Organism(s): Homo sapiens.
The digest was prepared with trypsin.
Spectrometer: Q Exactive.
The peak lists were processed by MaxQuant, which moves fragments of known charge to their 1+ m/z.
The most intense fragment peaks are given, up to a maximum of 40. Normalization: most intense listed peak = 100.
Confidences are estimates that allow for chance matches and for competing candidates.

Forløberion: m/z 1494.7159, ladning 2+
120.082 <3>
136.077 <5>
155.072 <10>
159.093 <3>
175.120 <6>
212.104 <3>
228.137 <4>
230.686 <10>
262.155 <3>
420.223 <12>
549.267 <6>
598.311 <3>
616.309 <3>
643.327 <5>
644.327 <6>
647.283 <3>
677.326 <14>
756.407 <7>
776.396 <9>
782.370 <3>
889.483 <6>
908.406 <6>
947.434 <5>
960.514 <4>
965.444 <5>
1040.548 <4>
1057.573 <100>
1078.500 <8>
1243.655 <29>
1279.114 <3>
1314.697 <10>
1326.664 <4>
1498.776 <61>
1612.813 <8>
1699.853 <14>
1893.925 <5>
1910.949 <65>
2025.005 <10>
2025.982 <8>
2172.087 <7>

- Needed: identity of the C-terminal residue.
  Arginine, symbol R.

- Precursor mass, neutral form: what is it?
  Take the m/z, subtract 1.00728, multiply what remains by 2, and you get 2987.417 Da.

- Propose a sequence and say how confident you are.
  IGPGSGFSNFNPNSNPSAWPALVQEGTSR
Estimated confidence: very high

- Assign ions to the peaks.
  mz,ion
175.120,y1
262.155,y2
420.223,y4
549.267,y5
677.326,y6
776.396,y7
889.483,y8
960.514,y9
1057.573,y10
1243.655,y11
1314.697,y12
1498.776,y14
1612.813,y15
1699.853,y16
1910.949,y18
2025.005,y19
616.309,b7
1078.500,b11
1040.548,y10-NH3
1893.925,y18-NH3
947.434,b10-NH3
212.104,internal NP
228.137,internal VQ
120.082,immonium F
159.093,immonium W